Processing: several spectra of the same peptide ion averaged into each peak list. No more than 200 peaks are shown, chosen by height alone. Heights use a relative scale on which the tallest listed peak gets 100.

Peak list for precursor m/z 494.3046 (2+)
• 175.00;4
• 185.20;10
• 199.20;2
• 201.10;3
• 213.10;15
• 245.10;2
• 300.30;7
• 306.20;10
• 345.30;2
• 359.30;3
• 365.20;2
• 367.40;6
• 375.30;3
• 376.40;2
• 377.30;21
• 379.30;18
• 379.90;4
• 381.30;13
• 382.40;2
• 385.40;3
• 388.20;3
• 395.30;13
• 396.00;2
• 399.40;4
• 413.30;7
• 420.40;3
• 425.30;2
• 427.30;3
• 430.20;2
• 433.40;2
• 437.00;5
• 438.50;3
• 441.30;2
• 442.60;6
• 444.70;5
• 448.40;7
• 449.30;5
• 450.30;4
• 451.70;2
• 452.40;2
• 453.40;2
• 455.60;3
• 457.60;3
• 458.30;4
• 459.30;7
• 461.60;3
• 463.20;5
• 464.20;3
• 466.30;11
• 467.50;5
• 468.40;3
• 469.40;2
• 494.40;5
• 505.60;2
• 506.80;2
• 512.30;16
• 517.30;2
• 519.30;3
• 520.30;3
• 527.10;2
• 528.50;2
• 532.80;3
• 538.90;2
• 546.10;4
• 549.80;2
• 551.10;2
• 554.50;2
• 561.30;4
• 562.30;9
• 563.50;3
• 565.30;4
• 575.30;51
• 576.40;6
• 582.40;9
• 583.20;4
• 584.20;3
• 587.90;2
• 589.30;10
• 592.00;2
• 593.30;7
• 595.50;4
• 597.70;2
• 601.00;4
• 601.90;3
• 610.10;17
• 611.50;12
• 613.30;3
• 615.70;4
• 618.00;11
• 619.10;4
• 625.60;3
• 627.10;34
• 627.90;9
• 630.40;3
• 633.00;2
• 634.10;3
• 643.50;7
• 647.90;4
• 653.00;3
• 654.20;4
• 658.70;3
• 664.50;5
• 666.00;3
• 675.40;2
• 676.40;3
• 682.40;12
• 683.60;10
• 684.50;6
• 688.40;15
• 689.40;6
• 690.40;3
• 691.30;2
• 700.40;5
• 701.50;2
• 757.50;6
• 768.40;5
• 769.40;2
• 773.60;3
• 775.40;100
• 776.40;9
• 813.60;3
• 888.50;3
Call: VLSLVVAMR
Match probability: 99%
Molecular formula: C44H82N12O11S
Monoisotopic mass: 986.5947 Da
Share of listed intensity explained: 42%
Bond coverage: 8 of 8
Source protein: Glutaminase 2 (glsA2, P0A6W0)
Species: Escherichia coli
Residues the ladder does not order: none
What each peak is: 175.00 y1; 185.20 a2; 213.10 b2; 306.20 y2; 377.30 y3; 379.30 y7-H2O++; 395.30 b4-H2O; 413.30 b4; 512.30 b5; 575.30 y5; 576.40 y5 13C; 611.50 b6; 682.40 b7; 688.40 y6; 689.40 y6 13C; 775.40 y7; 776.40 y7 13C; 888.50 y8

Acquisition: The sample derives from Escherichia coli. Fragmentation used: CID. Fragment tolerance: 0.5 m/z.